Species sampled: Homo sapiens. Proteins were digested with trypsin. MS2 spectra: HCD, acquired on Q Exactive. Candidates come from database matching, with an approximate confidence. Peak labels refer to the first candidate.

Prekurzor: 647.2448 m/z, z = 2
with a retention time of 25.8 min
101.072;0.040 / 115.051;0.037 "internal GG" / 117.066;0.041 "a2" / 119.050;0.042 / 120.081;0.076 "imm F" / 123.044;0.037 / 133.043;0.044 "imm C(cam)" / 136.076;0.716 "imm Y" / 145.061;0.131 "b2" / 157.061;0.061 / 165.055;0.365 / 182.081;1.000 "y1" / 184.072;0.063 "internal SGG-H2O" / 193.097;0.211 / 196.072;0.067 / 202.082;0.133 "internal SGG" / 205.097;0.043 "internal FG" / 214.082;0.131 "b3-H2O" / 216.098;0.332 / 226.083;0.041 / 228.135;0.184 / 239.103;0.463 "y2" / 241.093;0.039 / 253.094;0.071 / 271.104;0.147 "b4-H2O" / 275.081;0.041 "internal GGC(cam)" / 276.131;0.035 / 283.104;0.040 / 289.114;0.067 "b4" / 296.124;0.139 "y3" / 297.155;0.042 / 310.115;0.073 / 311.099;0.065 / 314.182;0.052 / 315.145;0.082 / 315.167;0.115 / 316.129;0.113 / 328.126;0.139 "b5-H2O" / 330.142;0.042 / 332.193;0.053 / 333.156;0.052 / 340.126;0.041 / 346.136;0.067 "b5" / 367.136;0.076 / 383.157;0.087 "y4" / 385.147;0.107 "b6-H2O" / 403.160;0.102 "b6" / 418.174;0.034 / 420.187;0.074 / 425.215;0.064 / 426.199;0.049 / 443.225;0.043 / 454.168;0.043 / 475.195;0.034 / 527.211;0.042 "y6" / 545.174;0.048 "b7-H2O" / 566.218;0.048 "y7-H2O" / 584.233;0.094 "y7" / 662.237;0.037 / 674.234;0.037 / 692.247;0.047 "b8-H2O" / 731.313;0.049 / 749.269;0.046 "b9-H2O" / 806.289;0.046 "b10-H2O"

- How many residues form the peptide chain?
  Peptide length = 15 residues.

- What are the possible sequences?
  GSSGGGC(cam)FGGSSGGY (99%)

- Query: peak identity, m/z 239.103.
  The identity of the m/z 239.103 peak is y2: the last 2 residues (GY), charge 1+.